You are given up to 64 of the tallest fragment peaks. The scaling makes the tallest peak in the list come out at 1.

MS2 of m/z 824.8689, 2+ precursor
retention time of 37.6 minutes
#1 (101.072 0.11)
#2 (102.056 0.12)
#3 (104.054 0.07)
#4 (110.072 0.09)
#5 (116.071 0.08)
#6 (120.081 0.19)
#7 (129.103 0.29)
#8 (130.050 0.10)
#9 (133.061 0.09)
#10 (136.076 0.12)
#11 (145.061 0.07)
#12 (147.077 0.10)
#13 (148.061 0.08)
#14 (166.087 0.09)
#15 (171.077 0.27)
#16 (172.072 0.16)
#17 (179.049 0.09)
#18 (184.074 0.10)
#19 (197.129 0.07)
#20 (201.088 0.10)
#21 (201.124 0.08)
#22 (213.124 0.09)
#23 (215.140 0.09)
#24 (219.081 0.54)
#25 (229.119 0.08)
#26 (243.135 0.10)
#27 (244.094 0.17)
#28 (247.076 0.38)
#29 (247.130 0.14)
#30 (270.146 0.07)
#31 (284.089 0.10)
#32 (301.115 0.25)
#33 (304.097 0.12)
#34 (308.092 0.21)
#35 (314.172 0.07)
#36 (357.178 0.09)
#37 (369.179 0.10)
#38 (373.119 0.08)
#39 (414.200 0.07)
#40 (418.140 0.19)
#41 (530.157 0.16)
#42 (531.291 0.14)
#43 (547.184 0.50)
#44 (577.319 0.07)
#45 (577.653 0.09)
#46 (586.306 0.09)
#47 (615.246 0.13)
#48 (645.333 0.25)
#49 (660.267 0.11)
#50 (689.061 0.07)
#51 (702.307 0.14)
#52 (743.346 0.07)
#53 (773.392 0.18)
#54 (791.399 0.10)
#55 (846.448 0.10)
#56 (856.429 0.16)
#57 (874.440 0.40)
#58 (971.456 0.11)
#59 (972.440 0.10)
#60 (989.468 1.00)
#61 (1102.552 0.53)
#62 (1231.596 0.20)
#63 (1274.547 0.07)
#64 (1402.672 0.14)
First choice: DMGNEIDTQNRQID
Confidence: 99%
Elemental formula: C64H105N21O28S
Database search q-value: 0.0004
Source protein: Synaptosomal-associated protein 25 (Snap25, P60879)
Organism: Mus musculus
Order taken from the database: D1-M2, I13-D14
Peak identities: y2 at 247.130, y4 at 531.291, y5 at 645.333, y6 at 773.392, y7 at 874.440, y8 at 989.468, y9 at 1102.552, y10 at 1231.596, y12 at 1402.672, b2 at 247.076, b3 at 304.097, b4 at 418.140, b5 at 547.184, b6 at 660.267, b11 at 1274.547, y2-H2O at 229.119, y3-H2O at 357.178, y7-H2O at 856.429, y8-H2O at 971.456, y8-NH3 at 972.440, b5-NH3 at 530.157, a2 at 219.081, internal GN at 172.072, internal EI-CO at 215.140, internal EI at 243.135, internal NE at 244.094, internal GNE at 301.115, internal GNEI at 414.200, Imm-Q at 101.072, Imm-E at 102.056, Imm-M at 104.054

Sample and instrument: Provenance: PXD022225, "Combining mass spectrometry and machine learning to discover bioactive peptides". Taxonomy: Mus musculus. The sample: material: brain; strain: C57BL/KS; genotype: Lepr db/+; health: lean control; time: age 15 weeks. No protease was added before measurement. Fragmentation: HCD.